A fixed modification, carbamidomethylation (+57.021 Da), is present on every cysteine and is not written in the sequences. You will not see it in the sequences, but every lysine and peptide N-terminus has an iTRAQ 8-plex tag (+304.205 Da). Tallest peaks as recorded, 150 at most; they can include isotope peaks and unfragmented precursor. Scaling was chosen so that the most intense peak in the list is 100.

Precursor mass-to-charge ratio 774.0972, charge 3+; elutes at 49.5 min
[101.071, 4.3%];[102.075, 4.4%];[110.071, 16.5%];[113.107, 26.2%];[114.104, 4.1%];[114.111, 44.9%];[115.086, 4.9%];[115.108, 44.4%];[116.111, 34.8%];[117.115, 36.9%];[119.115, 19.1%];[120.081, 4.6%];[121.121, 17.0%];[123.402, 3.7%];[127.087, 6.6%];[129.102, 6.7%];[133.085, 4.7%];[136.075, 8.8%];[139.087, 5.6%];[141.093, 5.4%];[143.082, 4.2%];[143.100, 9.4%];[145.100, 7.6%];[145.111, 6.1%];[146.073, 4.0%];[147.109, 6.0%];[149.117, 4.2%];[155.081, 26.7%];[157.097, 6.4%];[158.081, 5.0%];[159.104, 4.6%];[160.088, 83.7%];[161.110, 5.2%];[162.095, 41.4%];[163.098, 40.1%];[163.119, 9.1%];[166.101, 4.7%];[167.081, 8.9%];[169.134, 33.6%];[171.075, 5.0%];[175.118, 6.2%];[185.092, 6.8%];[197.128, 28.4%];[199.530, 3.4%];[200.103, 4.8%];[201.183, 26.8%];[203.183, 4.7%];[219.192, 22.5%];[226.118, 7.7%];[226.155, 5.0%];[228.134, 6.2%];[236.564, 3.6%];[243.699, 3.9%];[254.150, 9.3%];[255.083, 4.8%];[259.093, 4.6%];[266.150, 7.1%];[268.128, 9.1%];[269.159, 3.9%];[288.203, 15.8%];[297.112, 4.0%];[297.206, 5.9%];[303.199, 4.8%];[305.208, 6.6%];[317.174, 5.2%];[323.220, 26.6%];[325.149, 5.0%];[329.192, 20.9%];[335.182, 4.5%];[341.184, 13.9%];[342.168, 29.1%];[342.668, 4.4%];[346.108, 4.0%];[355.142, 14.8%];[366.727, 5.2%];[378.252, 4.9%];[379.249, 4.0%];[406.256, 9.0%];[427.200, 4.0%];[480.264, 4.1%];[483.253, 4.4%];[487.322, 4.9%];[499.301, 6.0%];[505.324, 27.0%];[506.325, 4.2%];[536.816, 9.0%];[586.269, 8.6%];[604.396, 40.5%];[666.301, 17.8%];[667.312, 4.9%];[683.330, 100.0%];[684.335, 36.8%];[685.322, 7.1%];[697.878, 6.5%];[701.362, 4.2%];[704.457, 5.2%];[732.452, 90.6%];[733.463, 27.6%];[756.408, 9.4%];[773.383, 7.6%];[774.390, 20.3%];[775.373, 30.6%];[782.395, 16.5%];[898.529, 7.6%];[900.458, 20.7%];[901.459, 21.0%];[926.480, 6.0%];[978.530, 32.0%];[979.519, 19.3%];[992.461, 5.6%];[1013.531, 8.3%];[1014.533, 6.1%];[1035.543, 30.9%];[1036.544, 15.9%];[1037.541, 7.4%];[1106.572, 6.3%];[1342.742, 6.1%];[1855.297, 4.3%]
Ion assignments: 175.118 [y1 +R], 329.192 [y3 +PG], 586.269 [y5 +PC], 683.330 [y6 +P], 342.168 [y6^2+], 782.395 [y7 +V], 978.530 [y9 +PV], 1035.543 [y10 +G], 1106.572 [y11 +A], 406.256 [b1 +T], 505.324 [b2 +V], 604.396 [b3 +V], 732.452 [b4 +Q], 1342.742 [b12], 666.301 [y6-NH3], 487.322 [b2-H2O], 898.529 [b6-H2O], 704.457 [a4], 200.103 [GAA internal], 226.118 [AGP internal], 228.134 [VGA internal], 254.150 [GPV internal], 355.142 [PPC internal], 483.253 [PSVGAA internal], 101.071 [Q immonium], 113.107 [reporter ion], 114.104 [reporter ion], 114.111 [reporter ion], 115.108 [reporter ion], 116.111 [reporter ion], 117.115 [reporter ion], 119.115 [reporter ion], 121.121 [reporter ion], 342.668 [y6^2+ iso1], 506.325 [b2 iso1], 684.335 [y6 iso1], 1036.544 [y10 iso1], 1037.541 [y10 iso2]
Shortlist: {"TVVQPSVGAAAGPVVPPCPGR": "99%"}
Calculated mass: 2319.2676 Da
Mass error: +0.9 ppm
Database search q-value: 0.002
Measured neutral mass: 2319.270 Da
Order not shown by the fragments: P5-A10, P13-V14, P17-C18, P19-G20

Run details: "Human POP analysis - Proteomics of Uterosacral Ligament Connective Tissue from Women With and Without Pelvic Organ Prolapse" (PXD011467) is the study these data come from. Sample origin: Homo sapiens. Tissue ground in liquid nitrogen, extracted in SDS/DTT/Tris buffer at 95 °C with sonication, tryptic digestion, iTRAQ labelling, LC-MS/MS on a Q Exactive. Sample details: material: uterosacral ligament connective tissue. Digestion of the proteins employed trypsin. MS instrument: Q Exactive.